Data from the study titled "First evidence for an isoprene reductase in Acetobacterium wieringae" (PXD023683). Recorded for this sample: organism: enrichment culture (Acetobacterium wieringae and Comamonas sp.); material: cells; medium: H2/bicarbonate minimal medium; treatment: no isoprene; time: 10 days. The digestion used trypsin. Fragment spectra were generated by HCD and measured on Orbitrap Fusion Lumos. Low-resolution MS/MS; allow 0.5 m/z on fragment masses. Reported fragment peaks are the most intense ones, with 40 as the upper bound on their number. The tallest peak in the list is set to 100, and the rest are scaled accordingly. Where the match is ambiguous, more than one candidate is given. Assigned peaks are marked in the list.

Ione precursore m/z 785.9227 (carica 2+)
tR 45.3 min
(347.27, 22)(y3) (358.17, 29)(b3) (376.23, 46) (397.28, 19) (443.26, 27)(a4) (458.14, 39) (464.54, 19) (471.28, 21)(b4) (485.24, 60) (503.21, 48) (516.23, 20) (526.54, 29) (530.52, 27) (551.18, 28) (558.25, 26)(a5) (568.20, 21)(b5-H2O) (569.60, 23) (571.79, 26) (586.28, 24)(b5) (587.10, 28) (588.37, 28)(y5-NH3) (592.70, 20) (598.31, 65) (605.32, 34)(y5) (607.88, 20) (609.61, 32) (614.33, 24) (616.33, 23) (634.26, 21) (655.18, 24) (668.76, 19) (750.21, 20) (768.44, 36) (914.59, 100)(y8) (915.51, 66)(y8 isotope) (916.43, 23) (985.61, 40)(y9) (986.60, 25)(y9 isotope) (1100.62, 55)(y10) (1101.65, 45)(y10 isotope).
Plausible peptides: {"(-17.03)-QVFLDAPLVEESLK": 0.90}
PTMs: cyclisation to pyroglutamate on the N-terminus
Mass error: +1.2 ppm
Share of listed intensity explained: 43%
Bonds covered: 6 of 13
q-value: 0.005
Measured neutral mass: 1569.831 Da
Order not shown by the fragments: Q1-F3, P7-V9, S12-K14